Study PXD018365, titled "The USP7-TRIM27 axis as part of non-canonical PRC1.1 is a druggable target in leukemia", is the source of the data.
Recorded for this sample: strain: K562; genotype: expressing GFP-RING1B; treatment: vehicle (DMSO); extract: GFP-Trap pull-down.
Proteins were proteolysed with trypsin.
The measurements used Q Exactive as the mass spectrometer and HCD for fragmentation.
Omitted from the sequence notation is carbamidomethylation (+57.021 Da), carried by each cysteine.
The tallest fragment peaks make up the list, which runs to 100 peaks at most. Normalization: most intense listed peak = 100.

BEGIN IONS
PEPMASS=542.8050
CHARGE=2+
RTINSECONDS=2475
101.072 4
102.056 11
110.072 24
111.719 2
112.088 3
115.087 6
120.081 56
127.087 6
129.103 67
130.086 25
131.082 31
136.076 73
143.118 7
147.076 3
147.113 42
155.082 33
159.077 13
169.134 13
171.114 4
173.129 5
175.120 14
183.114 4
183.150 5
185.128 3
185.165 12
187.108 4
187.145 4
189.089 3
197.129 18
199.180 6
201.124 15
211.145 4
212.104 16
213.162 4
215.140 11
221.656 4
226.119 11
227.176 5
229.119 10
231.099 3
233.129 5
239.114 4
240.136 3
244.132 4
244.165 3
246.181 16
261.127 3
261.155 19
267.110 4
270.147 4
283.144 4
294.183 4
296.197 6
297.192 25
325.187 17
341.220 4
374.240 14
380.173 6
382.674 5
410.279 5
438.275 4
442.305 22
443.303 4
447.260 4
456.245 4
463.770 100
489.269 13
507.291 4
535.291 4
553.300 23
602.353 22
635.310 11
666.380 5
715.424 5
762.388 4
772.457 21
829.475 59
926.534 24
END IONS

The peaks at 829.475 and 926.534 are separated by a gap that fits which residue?
Gap of 97.059 observed, consistent with residue mass 97.053 for proline (P).

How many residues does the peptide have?
The peptide has 11 residues.

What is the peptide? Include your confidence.
SAPGGILDLNK
Probability: 99%

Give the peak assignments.
463.77	y9²⁺
129.10	y1-H2O
829.48	y8
147.11	y1
131.08	a2
130.09	y1-NH3
926.53	y9
553.30	int. PGGILD
602.35	y5
772.46	y7
261.16	y2
325.19	int. PGGI
212.10	int. PGG
374.24	y3
159.08	b2
489.27	y4
226.12	int. APG
438.28	int. PGGIL
456.25	int. LDLN
244.13	y2-NH3
341.22	int. GGIL

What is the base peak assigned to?
mz=463.770; ion=y9²⁺; description=the last 9 residues (PGGILDLNK), charge 2+

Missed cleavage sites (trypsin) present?
None present.

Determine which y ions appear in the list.
y1, y2, y3, y4, y5, y7, y8 and y9.

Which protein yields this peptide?
Transcription factor E2F6 (E2F6, O75461), residues 81 to 91.